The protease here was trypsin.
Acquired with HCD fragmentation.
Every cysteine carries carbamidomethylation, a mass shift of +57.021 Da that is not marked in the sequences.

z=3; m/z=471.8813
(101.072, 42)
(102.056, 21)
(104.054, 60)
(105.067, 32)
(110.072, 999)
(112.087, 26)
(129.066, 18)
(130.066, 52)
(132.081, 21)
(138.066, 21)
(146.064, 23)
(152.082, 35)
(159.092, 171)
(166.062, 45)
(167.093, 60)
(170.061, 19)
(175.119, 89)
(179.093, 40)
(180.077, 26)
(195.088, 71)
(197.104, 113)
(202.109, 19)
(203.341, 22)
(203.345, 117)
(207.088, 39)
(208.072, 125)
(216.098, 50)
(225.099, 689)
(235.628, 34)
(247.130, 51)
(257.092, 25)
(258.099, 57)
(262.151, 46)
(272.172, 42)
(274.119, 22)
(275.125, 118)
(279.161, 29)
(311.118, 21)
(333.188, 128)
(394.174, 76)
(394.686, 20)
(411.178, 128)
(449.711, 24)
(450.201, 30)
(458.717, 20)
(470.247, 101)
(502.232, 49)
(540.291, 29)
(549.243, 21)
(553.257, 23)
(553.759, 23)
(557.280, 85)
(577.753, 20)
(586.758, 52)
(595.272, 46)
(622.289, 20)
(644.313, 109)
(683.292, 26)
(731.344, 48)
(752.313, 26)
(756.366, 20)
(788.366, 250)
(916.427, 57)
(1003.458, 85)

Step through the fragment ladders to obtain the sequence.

The precursor at m/z 471.8813 with charge 3+ has a neutral mass of 1412.622 Da.

y ions: C-terminus first, starting mass water plus a proton (19.018):
y1 175.119: +156.101 = R
y2 262.151: +87.032 = S
y3 333.188: +71.037 = A
y4 470.247: +137.059 = H
y5 557.280: +87.033 = S
y6 644.313: +87.033 = S
y7 731.344: +87.031 = S
y8 788.366: +57.022 = G
y9 916.427: +128.061 = Q
y10 1003.458: +87.031 = S
Remaining mass between the last y ion and MH+: 410.17 = an unresolved gap

With a proton (1.007) as the starting point, the b ladder from the N-terminus reads:
b2 225.099: +224.092 = a gap consistent with H + S
b3 411.178: +186.079 = W
b 683.292: +272.114 = an unresolved gap

Combined: (224.092 Da)WSQGSSSHASR. These steps give only the mass of each gap.

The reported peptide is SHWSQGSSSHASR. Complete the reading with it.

SH weighs 224.091, for the gap of 224.092.
Whole peptide: calculated 1412.618 Da, measured 1412.622.

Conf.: 0.99
Fragment annotation: {"y1": 175.119, "y2": 262.151, "y3": 333.188, "y4": 470.247, "y4²⁺": 235.628, "y5": 557.280, "y6": 644.313, "y7": 731.344, "y8": 788.366, "y8²⁺": 394.686, "y9": 916.427, "y9²⁺": 458.717, "y10": 1003.458, "y10²⁺": 502.232, "y11²⁺": 595.272, "b2": 225.099, "b3": 411.178, "b6": 683.292, "y9-H2O²⁺": 449.711, "y9-NH3²⁺": 450.201, "y11-NH3²⁺": 586.758, "b2-H2O": 207.088, "b7-H2O": 752.313, "a2": 197.104, "int SQ": 216.098, "int WS": 274.119, "immonium Q": 101.072, "immonium H": 110.072, "immonium R-NH3": 112.087, "immonium W": 159.092}